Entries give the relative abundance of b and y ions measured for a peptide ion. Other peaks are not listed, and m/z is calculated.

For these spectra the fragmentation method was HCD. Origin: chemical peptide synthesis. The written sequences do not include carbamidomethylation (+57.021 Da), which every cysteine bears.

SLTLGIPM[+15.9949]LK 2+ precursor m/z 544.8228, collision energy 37
147.1128 30 y1
201.1234 373 b2
260.1969 59 y2
302.1711 173 b3
394.2409 4 y7(2+)
407.2323 44 y3
415.2551 3 b4
472.2766 15 b5
504.2850 999 y4
617.3691 47 y5
674.3906 309 y6
787.4746 80 y7
888.5223 71 y8

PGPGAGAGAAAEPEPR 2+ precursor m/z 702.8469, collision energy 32
155.0815 240 b2
175.1190 60 y1
252.1343 29 b3
272.1717 823 y2
309.1557 172 b4
380.1928 338 b5
437.2143 75 b6
498.2671 589 y4
508.2514 129 b7
565.2729 35 b8
625.8098 999 y14(2+)
627.3097 120 y5
636.3100 75 b9
654.3206 298 y15(2+)
698.3468 226 y6
707.3471 69 b10
769.3839 295 y7
778.3842 40 b11
840.4210 162 y8
897.4424 662 y9
907.4268 166 b12
968.4796 252 y10
1025.5011 765 y11
1096.5382 169 y12
1133.5222 93 b14
1153.5596 212 y13
1250.6124 69 y14
1307.6339 91 y15

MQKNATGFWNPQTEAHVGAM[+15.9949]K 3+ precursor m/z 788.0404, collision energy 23
147.1128 122 y1
260.1064 290 b2
294.1482 117 y2
422.2068 140 y4
532.7527 100 b9(2+)
573.2814 115 b5
589.7742 166 b10(2+)
592.7900 999 y11(2+)
649.8115 164 y12(2+)
702.3299 94 b12(2+)
731.3505 112 b7
742.8512 173 y13(2+)
844.8961 323 y15(2+)
878.4189 171 b8
895.4200 369 y16(2+)
930.9385 113 y17(2+)
959.4615 154 y9
987.9600 363 y18(2+)
1052.0074 630 y19(2+)
1064.4982 180 b9
1178.5411 340 b10
1184.5729 507 y11

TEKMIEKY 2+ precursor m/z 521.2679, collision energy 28
182.0812 999 y1
231.0975 379 b2
310.1761 323 y2
359.1925 77 b3
406.2227 447 y6(2+)
430.7310 260 b7(2+)
470.7440 120 y7(2+)
490.2330 216 b4
552.3028 123 y4
603.3171 256 b5
683.3433 326 y5
732.3597 424 b6
811.4382 764 y6
860.4546 319 b7
940.4808 96 y7

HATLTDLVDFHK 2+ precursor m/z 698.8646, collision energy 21
147.1128 65 y1
209.1033 859 b2
284.1717 71 y2
310.1510 168 b3
423.2350 174 b4
431.2401 320 y3
546.2671 104 y4
625.8118 449 b11(2+)
630.3351 212 y11(2+)
639.3097 170 b6
645.3355 49 y5
752.3937 73 b7
758.4196 196 y6
851.4622 156 b8
873.4465 161 y7
966.4891 289 b9
974.4942 233 y8
1087.5782 185 y9
1113.5575 135 b10
1188.6259 999 y10
1259.6631 237 y11

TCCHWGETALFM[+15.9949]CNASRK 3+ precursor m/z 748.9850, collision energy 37
147.1128 205 y1
262.0856 267 b2
368.1819 108 y6(2+)
390.2459 212 y3
422.1162 112 b3
441.6996 101 y7(2+)
461.2831 292 y4
466.1629 211 b7(2+)
515.2339 167 y8(2+)
516.6868 243 b8(2+)
552.2053 173 b9(2+)
559.1752 455 b4
575.3260 584 y5
608.7473 91 b10(2+)
735.3566 999 y6
745.2545 366 b5
882.3920 387 y7
931.3185 328 b7
1029.4604 339 y8
1032.3662 240 b8
1103.4033 573 b9
1216.4874 320 b10

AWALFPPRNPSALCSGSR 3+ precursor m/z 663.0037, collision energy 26
258.1237 261 b2
329.1608 262 b3
406.2045 14 y4
442.2449 65 b4
589.3133 57 b5
602.7962 12 y11(2+)
651.3226 53 y12(2+)
679.3192 12 y6
699.8489 999 y13(2+)
750.3563 15 y7
773.3832 519 y14(2+)
829.9252 287 y15(2+)
865.4438 558 y16(2+)

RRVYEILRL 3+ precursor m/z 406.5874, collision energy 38
132.1019 62 y1
157.1084 250 b2(2+)
206.6426 30 b3(2+)
288.1743 51 b4(2+)
288.2030 405 y2
313.2095 24 b2
352.6956 999 b5(2+)
401.2871 757 y3
409.2376 283 b6(2+)
412.2779 12 b3
465.7796 123 b7(2+)
514.3712 297 y4
531.3269 125 y8(2+)
575.3412 20 b4
643.4138 218 y5
704.3839 75 b5
806.4771 79 y6
817.4679 41 b6
905.5455 34 y7
930.5519 11 b7

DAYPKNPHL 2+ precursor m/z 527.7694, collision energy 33
132.1019 67 y1
187.0713 190 b2
269.1608 251 y2
350.1347 102 b3
353.2057 517 y6(2+)
366.2136 470 y3
434.7374 203 y7(2+)
480.2565 117 y4
575.2824 36 b5
608.3515 102 y5
689.3253 113 b6
705.4042 999 y6
786.3781 77 b7
868.4676 60 y7

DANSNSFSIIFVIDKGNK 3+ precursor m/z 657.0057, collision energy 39
147.1128 763 y1
187.0713 635 b2
261.1557 539 y2
301.1143 218 b3
318.1772 539 y3
446.2722 540 y4
460.7636 162 y8(2+)
517.3057 149 y9(2+)
561.2991 670 y5
674.3832 812 y6
773.4516 579 y7
920.5200 999 y8
1033.6040 554 y9
1233.7201 259 y11

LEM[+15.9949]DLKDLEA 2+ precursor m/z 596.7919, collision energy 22
219.0975 126 y2
243.1339 323 b2
332.1816 20 y3
390.1693 71 b3
431.2048 53 b7(2+)
447.2086 18 y4
475.7286 160 y8(2+)
487.7468 93 b8(2+)
505.1963 66 b4
540.2499 123 y9(2+)
552.2681 999 b9(2+)
575.3035 105 y5
618.2803 231 b5
688.3876 50 y6
746.3753 34 b6
803.4146 113 y7
861.4022 118 b7
950.4500 328 y8
974.4863 285 b8
1079.4926 33 y9
1103.5289 81 b9